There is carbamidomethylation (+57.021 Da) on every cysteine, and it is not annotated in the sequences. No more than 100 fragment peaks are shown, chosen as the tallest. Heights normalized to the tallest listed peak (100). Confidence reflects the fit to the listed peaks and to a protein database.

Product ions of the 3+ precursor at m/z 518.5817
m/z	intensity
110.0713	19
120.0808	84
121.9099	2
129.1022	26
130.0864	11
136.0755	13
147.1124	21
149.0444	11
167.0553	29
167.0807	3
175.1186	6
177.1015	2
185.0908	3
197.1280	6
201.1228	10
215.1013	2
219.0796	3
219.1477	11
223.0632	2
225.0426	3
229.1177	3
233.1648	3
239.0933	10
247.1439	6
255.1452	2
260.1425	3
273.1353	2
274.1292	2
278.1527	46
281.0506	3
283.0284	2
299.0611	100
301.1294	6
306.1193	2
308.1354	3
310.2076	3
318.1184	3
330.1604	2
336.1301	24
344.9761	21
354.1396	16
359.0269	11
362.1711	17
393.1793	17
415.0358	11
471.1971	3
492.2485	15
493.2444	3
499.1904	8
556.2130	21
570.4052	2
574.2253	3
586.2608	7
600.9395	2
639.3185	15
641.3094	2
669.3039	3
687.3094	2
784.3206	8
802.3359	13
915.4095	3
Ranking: no peptide assigned
Observed mass: 1552.723 Da

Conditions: Species sampled: Hyphomicrobium sp. MC8b. The proteins were cleaved with trypsin. Instrument | Q Exactive HF.